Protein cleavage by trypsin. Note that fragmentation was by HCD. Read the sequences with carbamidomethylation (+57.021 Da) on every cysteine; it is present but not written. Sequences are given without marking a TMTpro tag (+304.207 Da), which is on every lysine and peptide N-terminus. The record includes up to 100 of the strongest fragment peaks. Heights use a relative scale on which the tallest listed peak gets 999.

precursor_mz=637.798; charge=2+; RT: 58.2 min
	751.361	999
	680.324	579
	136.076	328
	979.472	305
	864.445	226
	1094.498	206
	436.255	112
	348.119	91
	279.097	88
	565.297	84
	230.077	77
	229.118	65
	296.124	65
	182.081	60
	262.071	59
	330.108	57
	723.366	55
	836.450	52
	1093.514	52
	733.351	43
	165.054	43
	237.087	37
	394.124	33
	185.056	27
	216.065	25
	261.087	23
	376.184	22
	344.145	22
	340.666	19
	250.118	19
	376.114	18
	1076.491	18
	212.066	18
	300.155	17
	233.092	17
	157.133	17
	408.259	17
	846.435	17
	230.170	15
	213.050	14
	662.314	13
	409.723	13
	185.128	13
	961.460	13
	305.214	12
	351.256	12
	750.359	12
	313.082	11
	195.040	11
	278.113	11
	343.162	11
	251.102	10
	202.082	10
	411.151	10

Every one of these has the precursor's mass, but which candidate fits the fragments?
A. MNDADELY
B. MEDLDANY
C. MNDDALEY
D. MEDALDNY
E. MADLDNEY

D fits best. Ion types: b and y; matched: 3 for A, 7 for B, 3 for C, 10 for D and 3 for E.

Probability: 0.99
Fragment assignments: 136.076 immonium Y | 157.133 AL-CO internal | 182.081 y1 | 185.128 AL internal | 202.082 DN-CO internal | 229.118 LD internal | 230.077 DN internal | 278.113 y2-H2O | 279.097 y2-NH3 | 296.124 y2 | 300.155 DAL internal | 305.214 whole tag | 343.162 LDN internal | 394.124 y3-NH3 | 408.259 a1 | 411.151 y3 | 436.255 b1 | 565.297 b2 | 662.314 b3-H2O | 680.324 b3 | 723.366 a4 | 733.351 b4-H2O | 751.361 b4 | 836.450 a5 | 846.435 b5-H2O | 864.445 b5 | 961.460 b6-H2O | 979.472 b6 | 1076.491 b7-NH3 | 1093.514 b7